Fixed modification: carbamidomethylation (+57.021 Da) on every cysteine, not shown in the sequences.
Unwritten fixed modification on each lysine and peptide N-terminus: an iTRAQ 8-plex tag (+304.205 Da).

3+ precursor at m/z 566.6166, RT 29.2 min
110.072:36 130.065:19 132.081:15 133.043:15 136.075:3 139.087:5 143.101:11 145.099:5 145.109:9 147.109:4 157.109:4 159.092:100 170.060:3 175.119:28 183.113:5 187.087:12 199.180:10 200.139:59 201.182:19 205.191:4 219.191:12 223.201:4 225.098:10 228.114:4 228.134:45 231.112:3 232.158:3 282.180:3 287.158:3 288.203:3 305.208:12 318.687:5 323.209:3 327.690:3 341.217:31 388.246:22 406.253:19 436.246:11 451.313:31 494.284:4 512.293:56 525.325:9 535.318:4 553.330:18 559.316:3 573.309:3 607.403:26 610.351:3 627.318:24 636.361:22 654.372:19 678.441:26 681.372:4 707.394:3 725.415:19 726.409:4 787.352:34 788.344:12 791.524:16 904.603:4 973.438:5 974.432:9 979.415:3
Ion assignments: y1 +R (175.119); y2 +L (288.203); y4 +SH (512.293); y5 +N[Deamidated] (627.318); y6 +C (787.352); y7 +W (973.438); b1 +T (406.253); b2 +F (553.330); b3 +T (654.372); b4 +A (725.415); y1-H2O (157.109); y4-H2O (494.284); b2-H2O (535.318); b3-H2O (636.361); b4-H2O (707.394); a2 (525.325); internal SH (225.098); immonium H (110.072); immonium C(cam) (133.043); immonium W (159.092)
Candidate peptides:
* TFTAWCN[Deamidated]SHLR - confident
Theoretical neutral mass: 1696.8298 Da
Backbone bonds with an ion: 9 of 10
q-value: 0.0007
Observed mass: 1696.828 Da
Order not shown by the fragments: S8-H9

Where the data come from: Proteolysis: trypsin. Acquired on Q Exactive.